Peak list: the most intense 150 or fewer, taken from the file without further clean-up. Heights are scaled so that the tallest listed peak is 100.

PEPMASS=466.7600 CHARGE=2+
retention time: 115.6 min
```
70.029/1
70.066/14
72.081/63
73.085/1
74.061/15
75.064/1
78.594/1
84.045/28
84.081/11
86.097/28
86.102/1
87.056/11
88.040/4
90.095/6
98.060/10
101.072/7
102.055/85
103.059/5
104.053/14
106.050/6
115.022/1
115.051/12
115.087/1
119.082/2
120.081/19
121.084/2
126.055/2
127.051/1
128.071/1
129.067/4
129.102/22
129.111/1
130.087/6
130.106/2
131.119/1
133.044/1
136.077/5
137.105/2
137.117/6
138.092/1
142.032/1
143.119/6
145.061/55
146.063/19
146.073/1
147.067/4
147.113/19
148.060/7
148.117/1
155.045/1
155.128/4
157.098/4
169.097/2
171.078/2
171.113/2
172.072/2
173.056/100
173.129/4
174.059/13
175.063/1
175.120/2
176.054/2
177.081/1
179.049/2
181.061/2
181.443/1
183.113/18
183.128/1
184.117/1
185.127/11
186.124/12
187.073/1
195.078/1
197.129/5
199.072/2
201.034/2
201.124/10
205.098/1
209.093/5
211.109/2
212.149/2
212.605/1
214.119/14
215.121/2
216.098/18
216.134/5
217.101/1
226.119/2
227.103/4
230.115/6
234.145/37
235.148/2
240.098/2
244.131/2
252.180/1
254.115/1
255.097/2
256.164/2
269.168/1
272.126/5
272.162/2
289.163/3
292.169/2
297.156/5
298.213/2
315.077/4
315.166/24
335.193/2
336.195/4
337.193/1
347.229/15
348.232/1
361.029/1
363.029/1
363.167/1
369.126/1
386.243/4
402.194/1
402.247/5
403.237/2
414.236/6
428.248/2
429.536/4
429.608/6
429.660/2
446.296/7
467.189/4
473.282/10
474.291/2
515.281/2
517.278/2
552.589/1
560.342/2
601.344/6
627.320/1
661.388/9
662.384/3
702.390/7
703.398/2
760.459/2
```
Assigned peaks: 147.11 [y1 +K], 234.15 [y2 +S], 347.23 [y3 +I], 446.30 [y4 +V], 560.34 [y5 +N], 661.39 [y6 +T], 760.46 [y7 +V], 173.06 [b1 +(+43.01)-E], 272.13 [b2 +V], 129.10 [y1-H2O], 130.09 [y1-NH3], 216.13 [y2-H2O], 272.16 [y5-NH3++], 254.12 [b2-H2O], 145.06 [a1], 244.13 [a2], 297.16 [int. VTN-H2O], 315.17 [int. VTN], 414.24 [int. VTNV], 428.25 [int. TNVI], 72.08 [imm(V)], 74.06 [imm(T)], 84.05 [imm(E-H2O)], 84.08 [imm(K-NH3)], 86.10 [imm(L/I)], 87.06 [imm(N)], 102.06 [imm(E)], 73.09 [imm(V) 13C], 75.06 [imm(T) 13C], 103.06 [imm(E) 13C], 130.11 [y1-H2O 13C], 148.12 [y1 13C], 174.06 [b1 13C], 175.06 [b1 13C2], 235.15 [y2 13C], 348.23 [y3 13C]
Rank 1: (+43.01)-EVTNVISK (very likely, 90%)
Monoisotopic mass: 931.4975 Da
Error: +8.6 ppm
Explained intensity: 59%
Bonds covered: 7 of 7
Protein's organism: Homo sapiens
Measured neutral mass: 931.505 Da
Order not shown by the fragments: none

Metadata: Organism(s): Homo sapiens. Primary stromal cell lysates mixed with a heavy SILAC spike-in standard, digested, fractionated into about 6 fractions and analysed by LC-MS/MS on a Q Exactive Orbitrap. Conditions of this sample: material: eutopic endometrial stromal cells; method: SILAC spike-in standard, Q Exactive LC-MS/MS. Protein digestion was performed with trypsin. The spectra were recorded with HCD fragmentation.